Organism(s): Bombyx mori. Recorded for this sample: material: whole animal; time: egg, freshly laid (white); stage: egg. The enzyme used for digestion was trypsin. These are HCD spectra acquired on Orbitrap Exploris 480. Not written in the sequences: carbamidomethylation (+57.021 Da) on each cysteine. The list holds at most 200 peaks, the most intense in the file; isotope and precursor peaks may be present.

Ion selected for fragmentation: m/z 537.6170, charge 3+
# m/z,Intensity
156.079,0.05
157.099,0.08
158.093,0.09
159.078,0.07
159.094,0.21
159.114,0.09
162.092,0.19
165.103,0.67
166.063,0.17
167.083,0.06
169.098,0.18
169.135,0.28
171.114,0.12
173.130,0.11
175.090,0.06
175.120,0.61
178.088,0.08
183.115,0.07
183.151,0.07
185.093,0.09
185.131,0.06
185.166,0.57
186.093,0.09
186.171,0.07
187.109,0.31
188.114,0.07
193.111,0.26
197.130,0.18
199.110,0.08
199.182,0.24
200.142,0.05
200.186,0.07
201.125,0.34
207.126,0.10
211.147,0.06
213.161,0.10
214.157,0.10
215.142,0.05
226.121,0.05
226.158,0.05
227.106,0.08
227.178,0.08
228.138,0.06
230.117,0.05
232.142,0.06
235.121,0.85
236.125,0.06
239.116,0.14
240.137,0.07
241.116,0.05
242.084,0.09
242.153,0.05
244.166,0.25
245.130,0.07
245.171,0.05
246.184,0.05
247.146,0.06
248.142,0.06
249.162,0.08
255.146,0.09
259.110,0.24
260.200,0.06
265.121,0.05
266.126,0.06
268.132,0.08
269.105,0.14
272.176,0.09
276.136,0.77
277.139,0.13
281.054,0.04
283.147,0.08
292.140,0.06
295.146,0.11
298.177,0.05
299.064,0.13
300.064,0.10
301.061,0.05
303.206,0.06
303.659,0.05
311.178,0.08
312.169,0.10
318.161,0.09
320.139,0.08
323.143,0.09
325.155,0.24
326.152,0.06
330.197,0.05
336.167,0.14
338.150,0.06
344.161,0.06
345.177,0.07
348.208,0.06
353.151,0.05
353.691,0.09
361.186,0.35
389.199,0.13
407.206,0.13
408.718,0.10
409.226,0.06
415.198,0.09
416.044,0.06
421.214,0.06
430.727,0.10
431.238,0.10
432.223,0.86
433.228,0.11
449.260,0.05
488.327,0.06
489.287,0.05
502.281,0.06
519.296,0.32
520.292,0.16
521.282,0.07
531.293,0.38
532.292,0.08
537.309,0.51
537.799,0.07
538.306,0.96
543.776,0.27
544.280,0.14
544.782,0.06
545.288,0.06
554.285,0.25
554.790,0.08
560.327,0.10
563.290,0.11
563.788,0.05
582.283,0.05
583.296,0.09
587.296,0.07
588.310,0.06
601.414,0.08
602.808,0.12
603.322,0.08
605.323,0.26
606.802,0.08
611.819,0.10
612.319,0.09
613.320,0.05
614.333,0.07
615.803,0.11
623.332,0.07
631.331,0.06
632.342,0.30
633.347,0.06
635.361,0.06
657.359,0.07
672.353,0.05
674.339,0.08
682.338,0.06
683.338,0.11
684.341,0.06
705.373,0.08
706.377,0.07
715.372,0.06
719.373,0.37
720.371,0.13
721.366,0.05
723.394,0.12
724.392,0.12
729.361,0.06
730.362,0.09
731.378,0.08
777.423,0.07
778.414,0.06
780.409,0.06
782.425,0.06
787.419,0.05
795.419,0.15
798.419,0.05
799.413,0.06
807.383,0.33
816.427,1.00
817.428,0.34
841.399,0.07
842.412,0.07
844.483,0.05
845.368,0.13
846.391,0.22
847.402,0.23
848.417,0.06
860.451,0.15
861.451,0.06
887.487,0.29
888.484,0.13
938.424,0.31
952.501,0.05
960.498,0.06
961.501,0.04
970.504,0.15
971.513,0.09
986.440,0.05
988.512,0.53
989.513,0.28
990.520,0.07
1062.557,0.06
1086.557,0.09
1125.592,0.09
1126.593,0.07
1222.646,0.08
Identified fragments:
m/z 175.120: y_1
m/z 361.186: y_3
m/z 432.223: y_4
m/z 531.293: y_5
m/z 632.342: y_6
m/z 719.373: y_7
m/z 816.427: y_8
m/z 408.718: y_8²⁺
m/z 988.512: y_10
m/z 563.290: y_11²⁺
m/z 611.819: y_12²⁺
m/z 276.136: b_2
m/z 623.332: b_5
m/z 312.169: b_5²⁺
m/z 795.419: b_7
m/z 158.093: y_1-NH3
m/z 344.161: y_3-NH3
m/z 415.198: y_4-NH3
m/z 614.333: y_6-H2O
m/z 798.419: y_8-H2O
m/z 970.504: y_10-H2O
m/z 554.285: y_11-H2O²⁺
m/z 602.808: y_12-H2O²⁺
m/z 259.110: b_2-NH3
m/z 605.323: b_5-H2O
m/z 303.659: b_5-NH3²⁺
m/z 353.691: b_6-H2O²⁺
m/z 248.142: a_2
m/z 228.138: int(VAG)
m/z 336.167: int(PHT)
m/z 348.208: int(IPH)
m/z 407.206: int(PHTA)
m/z 277.139: b_2+i
m/z 433.228: y_4+i
m/z 532.292: y_5+i
m/z 554.790: y_11-H2O²⁺+i
m/z 563.788: y_11²⁺+i
m/z 612.319: y_12²⁺+i
m/z 633.347: y_6+i
m/z 720.371: y_7+i
m/z 817.428: y_8+i
m/z 971.513: y_10-H2O+i
m/z 989.513: y_10+i
m/z 990.520: y_10+2i
Candidates, best first: {"FQIPHTAPSTVAGER": 0.99}
Modifications: none
Explained intensity: 34%
Bond coverage: 11 of 14
Neutral mass: 1609.829 Da